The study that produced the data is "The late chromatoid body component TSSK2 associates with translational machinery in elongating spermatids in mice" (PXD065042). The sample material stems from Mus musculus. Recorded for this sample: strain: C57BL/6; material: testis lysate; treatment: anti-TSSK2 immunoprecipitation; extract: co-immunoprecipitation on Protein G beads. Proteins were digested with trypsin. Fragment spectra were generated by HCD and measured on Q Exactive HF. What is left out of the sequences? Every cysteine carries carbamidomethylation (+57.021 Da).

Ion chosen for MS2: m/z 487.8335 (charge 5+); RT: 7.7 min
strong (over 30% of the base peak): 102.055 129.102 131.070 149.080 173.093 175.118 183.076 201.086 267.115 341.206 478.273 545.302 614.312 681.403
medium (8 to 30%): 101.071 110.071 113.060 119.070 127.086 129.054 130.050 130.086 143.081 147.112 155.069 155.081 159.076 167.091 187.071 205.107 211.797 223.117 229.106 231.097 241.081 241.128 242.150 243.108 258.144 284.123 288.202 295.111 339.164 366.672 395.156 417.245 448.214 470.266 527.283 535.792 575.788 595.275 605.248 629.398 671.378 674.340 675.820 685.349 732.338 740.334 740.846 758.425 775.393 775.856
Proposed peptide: KKNQEAGHEAAGEEAAEASGPPEK (90%)
Elemental formula: C100H159N31O40
Theoretical neutral mass: 2434.1361 Da
Explained intensity: 24%
Cleavages seen: 7 of 23
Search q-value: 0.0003
From protein: Cell growth-regulating nucleolar protein (Lyar, Q08288)
Position in protein: 221-244
Precursor neutral mass: 2434.131 Da
Residues the ladder does not order: N3-E13, E14-A15, A16-E17, G20-E23
Labelled peaks: E immonium = 102.06, b2++ = 129.10, y6 = 614.31, y5 = 527.28, y7 = 685.35, H immonium = 110.07, y1 = 147.11, b13++ = 675.82, Q immonium = 101.07, b15++ = 775.86, y1-NH3 = 130.09, y2-H2O = 258.14